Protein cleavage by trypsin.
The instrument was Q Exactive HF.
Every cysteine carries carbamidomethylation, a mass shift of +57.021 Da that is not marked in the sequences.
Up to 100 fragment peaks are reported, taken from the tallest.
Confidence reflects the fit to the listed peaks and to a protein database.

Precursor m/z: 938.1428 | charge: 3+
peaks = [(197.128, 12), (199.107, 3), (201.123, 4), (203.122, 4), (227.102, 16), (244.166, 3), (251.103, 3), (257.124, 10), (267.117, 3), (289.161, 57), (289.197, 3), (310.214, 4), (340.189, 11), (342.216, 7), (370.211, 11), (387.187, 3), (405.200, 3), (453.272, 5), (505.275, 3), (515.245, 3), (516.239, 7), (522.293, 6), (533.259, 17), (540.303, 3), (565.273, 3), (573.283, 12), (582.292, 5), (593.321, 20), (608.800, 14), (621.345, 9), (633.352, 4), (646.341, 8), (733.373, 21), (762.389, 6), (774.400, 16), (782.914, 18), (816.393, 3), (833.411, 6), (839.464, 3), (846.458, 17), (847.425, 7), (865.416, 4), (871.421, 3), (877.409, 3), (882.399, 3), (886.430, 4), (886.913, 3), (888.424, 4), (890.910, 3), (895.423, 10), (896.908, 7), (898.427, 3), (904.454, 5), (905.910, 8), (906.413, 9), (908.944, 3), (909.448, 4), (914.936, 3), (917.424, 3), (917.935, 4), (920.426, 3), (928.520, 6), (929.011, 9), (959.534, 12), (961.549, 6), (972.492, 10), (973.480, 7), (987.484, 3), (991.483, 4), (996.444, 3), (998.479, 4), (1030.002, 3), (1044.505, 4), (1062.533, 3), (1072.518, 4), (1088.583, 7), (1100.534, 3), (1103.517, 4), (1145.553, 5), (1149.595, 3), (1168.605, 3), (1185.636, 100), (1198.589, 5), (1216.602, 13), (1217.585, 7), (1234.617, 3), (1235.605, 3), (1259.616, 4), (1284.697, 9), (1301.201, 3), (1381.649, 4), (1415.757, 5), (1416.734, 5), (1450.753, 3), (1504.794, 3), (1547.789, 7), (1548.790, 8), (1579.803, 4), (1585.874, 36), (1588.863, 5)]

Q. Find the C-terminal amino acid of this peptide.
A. Lysine, i.e. K.

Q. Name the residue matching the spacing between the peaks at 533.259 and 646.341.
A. The residue mass of leucine or isoleucine (L/I) is 113.084, which matches the gap of 113.082.

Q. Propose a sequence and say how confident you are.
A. AANLYTQAASATAYMVPEILSIQEEK
ID confidence: 99%

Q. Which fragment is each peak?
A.
int. VP: 197.128
int. PE-28: 199.107
int. LS: 201.123
int. PE: 227.102
b3: 257.124
int. PEI: 340.189
a4: 342.216
b4: 370.211
y3-18: 387.187
y3: 405.200
int. PEIL: 453.272
y4-18: 515.245
b5-17: 516.239
y4: 533.259
int. PEILS: 540.303
y10^2+: 593.321
y5: 646.341
y6: 733.373
b7: 762.389
b8-17: 816.393
b8: 833.411
y7: 846.458
b9-18: 886.430
b9: 904.454
y8: 959.534
b10-18: 973.480
b10: 991.483
b11-18: 1044.505
b11: 1062.533
y9: 1088.583
b12-18: 1145.553
y10-17: 1168.605
y10: 1185.636
b13-18: 1216.602
b13-17: 1217.585
b13: 1234.617
y11: 1284.697
y12: 1415.757